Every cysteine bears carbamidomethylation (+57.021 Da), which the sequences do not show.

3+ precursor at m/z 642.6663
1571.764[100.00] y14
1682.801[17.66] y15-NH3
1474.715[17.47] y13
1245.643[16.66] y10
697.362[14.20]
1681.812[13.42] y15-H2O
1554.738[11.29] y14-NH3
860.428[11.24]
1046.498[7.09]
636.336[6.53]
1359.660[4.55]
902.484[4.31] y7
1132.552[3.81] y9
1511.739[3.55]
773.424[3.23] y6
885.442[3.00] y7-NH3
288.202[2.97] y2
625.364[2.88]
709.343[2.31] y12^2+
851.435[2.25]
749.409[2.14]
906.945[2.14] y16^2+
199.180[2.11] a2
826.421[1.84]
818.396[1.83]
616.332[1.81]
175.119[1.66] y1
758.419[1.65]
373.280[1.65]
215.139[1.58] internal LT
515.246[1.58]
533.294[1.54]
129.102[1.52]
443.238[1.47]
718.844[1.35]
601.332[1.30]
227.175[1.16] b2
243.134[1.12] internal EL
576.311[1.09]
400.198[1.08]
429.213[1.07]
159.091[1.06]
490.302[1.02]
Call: LLQPGGDLTEEERAELR
Confidence in the match: 99%
Modified residues: none | Elemental formula: C81H136N24O30 | Theoretical neutral mass: 1924.9854 Da | Matched intensity: 73% | Bond coverage: 11 of 16 | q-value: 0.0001 | Protein: Uncharacterized protein (CHLRE_03g151000v5, A8J2N4) | Protein positions: 378-394 | Order not shown by the fragments: G6-D7, T9-E10, E12-E15

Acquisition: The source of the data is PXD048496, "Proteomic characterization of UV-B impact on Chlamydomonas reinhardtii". The sample originates from Chlamydomonas reinhardtii. Recorded for this sample: material: cells, membrane-enriched pellet; treatment: control (UV-B blocked); time: 16 h; medium: High Salt Medium. Proteins were digested with trypsin. Tandem mass spectra were obtained on Q Exactive HF.